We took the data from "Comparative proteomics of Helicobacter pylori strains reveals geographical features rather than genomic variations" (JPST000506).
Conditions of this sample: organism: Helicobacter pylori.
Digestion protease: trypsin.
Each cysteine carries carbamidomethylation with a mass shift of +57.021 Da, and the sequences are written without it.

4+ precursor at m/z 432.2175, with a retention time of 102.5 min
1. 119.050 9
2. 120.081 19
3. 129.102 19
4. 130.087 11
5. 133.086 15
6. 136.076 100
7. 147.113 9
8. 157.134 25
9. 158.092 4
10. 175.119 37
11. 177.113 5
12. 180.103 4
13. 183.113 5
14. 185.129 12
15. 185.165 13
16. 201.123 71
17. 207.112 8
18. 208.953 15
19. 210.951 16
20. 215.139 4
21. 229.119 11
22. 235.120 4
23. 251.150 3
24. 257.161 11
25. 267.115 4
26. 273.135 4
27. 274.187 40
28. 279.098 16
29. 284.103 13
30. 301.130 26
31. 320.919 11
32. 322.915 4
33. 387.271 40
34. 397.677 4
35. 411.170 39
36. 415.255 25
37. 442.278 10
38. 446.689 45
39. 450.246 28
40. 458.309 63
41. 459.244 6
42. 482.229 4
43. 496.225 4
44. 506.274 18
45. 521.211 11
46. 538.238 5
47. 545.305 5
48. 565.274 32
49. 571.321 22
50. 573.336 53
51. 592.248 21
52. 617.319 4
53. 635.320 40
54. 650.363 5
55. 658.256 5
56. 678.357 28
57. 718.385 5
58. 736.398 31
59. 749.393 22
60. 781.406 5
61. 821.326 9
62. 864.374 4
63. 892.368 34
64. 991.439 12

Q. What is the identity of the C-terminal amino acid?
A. That is arginine (R).

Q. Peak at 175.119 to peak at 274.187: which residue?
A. Gap: 99.068 | Match: valine (V) | Residue mass: 99.068

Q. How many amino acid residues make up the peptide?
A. 15 residues.

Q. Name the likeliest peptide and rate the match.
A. YHPHGDNAVYNALVR (confidence 0.99)

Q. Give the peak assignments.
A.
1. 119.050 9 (unknown)
2. 120.081 19 (unknown)
3. 129.102 19 (unknown)
4. 130.087 11 (unknown)
5. 133.086 15 (unknown)
6. 136.076 100 (Y immonium)
7. 147.113 9 (unknown)
8. 157.134 25 (unknown)
9. 158.092 4 (y1-NH3)
10. 175.119 37 (y1)
11. 177.113 5 (unknown)
12. 180.103 4 (unknown)
13. 183.113 5 (unknown)
14. 185.129 12 (unknown)
15. 185.165 13 (unknown)
16. 201.123 71 (unknown)
17. 207.112 8 (unknown)
18. 208.953 15 (unknown)
19. 210.951 16 (unknown)
20. 215.139 4 (unknown)
21. 229.119 11 (unknown)
22. 235.120 4 (unknown)
23. 251.150 3 (unknown)
24. 257.161 11 (y2-NH3)
25. 267.115 4 (unknown)
26. 273.135 4 (a2)
27. 274.187 40 (y2)
28. 279.098 16 (unknown)
29. 284.103 13 (unknown)
30. 301.130 26 (b2)
31. 320.919 11 (unknown)
32. 322.915 4 (unknown)
33. 387.271 40 (y3)
34. 397.677 4 (unknown)
35. 411.170 39 (b7²⁺)
36. 415.255 25 (unknown)
37. 442.278 10 (unknown)
38. 446.689 45 (b8²⁺)
39. 450.246 28 (unknown)
40. 458.309 63 (y4)
41. 459.244 6 (unknown)
42. 482.229 4 (unknown)
43. 496.225 4 (b9²⁺)
44. 506.274 18 (unknown)
45. 521.211 11 (internal-PHGDN)
46. 538.238 5 (unknown)
47. 545.305 5 (unknown)
48. 565.274 32 (unknown)
49. 571.321 22 (unknown)
50. 573.336 53 (unknown)
51. 592.248 21 (internal-PHGDNA)
52. 617.319 4 (unknown)
53. 635.320 40 (unknown)
54. 650.363 5 (unknown)
55. 658.256 5 (unknown)
56. 678.357 28 (unknown)
57. 718.385 5 (y6-NH3)
58. 736.398 31 (unknown)
59. 749.393 22 (unknown)
60. 781.406 5 (unknown)
61. 821.326 9 (b7)
62. 864.374 4 (a8)
63. 892.368 34 (b8)
64. 991.439 12 (b9)